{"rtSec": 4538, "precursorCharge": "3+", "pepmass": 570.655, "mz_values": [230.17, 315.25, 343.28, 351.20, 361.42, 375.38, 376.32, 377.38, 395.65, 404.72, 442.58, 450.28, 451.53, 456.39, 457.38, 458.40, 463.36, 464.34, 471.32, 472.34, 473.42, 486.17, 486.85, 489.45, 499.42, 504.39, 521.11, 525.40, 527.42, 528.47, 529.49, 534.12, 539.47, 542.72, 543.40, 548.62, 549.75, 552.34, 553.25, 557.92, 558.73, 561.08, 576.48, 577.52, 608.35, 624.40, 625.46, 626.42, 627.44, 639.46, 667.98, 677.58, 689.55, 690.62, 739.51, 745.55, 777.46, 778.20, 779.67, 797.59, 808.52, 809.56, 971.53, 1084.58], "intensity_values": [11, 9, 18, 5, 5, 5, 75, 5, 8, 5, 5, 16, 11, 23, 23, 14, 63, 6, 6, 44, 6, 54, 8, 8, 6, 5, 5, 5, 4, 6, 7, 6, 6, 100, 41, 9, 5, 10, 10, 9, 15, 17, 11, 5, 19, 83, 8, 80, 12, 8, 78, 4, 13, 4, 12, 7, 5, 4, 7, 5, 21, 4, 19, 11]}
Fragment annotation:
y1	376.32
y2	463.36
y3	626.42
y4	739.51
b4	608.35
b6	808.52
b6(2+)	404.72
b7	971.53
b7(2+)	486.17
b8	1084.58
b8(2+)	542.72
b9(2+)	624.40
b10(2+)	667.98
y6-H2O(2+)	499.42
y1+i	377.38
y2+i	464.34
y3+i	627.44
b6+i	809.56
Peptide call: [TMT6plex]-GSYASLYLYSK[TMT6plex] (prob. 99%)
Calculated monoisotopic mass: 1708.9442 Da
Share of listed intensity explained: 58%
Cleavages seen: 6 of 10
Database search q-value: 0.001
Precursor neutral mass: 1708.943 Da
Stretches of unproven order: G1-A4, S5-L6

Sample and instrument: The sample under study is from Synechococcus elongatus PCC 7942 = FACHB-805. Pellet and supernatant proteins chloroform-methanol extracted, trypsin digested, TMT labelled and fractionated; nano C18 Reprosil column, 180 min ACN gradient, Orbitrap Fusion Lumos DDA top20 HCD. Experimental condition: strain: PCC 7942; time: dusk; extract: insoluble pellet fraction. Digestion: trypsin. Precursors were fragmented using CID; instrument: Orbitrap Fusion Lumos. Fragment tolerance: 0.5 m/z.